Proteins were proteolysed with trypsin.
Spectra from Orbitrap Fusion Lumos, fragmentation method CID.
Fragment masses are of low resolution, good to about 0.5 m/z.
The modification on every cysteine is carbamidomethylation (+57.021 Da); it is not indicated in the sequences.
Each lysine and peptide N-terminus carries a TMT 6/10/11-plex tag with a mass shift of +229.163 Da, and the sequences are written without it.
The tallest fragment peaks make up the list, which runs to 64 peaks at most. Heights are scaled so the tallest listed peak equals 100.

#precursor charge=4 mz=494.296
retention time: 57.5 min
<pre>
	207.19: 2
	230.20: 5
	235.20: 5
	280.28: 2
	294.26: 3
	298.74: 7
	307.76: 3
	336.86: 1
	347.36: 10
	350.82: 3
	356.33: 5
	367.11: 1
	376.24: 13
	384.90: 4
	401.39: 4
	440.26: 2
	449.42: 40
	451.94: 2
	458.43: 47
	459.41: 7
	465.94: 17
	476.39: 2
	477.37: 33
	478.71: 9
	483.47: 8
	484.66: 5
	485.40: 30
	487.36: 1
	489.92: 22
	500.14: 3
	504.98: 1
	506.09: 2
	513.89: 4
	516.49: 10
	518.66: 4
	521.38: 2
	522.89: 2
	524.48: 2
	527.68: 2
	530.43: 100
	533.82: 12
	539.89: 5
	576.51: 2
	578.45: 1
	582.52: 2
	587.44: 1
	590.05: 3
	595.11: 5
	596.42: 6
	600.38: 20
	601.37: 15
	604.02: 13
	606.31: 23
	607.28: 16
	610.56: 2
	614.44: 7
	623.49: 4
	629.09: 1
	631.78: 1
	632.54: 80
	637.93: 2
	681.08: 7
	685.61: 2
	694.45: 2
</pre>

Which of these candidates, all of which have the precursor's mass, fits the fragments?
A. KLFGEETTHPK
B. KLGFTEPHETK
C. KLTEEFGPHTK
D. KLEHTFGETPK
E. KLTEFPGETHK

C.

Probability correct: 0.99
What each peak is: 376.24 y1, 384.90 y5++, 449.42 y6-H2O++, 458.43 y6++, 465.94 b4++, 477.37 y2, 489.92 parent-H2O++++, 522.89 y7++, 530.43 b5++, 533.82 b10+++, 596.42 y3-H2O, 604.02 b6++, 614.44 y3, 632.54 b7++, 681.08 b8++